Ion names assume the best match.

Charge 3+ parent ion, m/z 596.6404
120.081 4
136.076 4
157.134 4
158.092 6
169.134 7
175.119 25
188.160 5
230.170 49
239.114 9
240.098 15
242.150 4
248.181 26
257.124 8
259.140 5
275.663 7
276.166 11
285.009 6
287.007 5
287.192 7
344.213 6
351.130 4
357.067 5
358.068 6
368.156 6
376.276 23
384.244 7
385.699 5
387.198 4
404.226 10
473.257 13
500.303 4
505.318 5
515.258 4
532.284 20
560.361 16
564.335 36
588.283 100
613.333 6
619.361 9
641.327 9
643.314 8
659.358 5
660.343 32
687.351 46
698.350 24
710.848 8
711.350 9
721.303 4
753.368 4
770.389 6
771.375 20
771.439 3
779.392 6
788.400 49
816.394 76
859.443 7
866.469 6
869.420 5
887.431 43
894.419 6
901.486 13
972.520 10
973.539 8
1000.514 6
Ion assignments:
175.12  y1
276.17  y2
404.23  y3
532.28  y4
660.34  y5
788.40  y6
901.49  y7
972.52  y8
344.21  b1
473.26  b2
588.28  b3
687.35  b4
816.39  b5
887.43  b6
1000.51  b7
158.09  y1-NH3
259.14  y2-NH3
387.20  y3-NH3
515.26  y4-NH3
643.31  y5-NH3
770.39  y6-H2O
771.38  y6-NH3
385.70  y6-H2O^2
869.42  b6-H2O
659.36  a4
242.15  internal-LQ
257.12  internal-QQ
230.17  cleaved tag
Suggested sequence: [TMT6plex]-NEDVEALQQQQTR
Match probability: 99%
Molecular formula: C70[13C]4H123N22[15N]O28 | Calculated mass: 1786.9012 Da | Intensity explained: 65% | Cleavages seen: 12 of 12

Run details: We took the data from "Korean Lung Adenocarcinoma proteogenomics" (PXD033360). The sample was sourced from Homo sapiens. Sample conditions: material: lung tissue; clinical group: never-smoker lung adenocarcinoma without EGFR or ALK alteration; extract: tryptic peptides, high-pH reversed-phase fraction, global proteome; fraction: 2. The peptides result from digestion with trypsin. The spectra come from Q Exactive, and fragmentation was by HCD.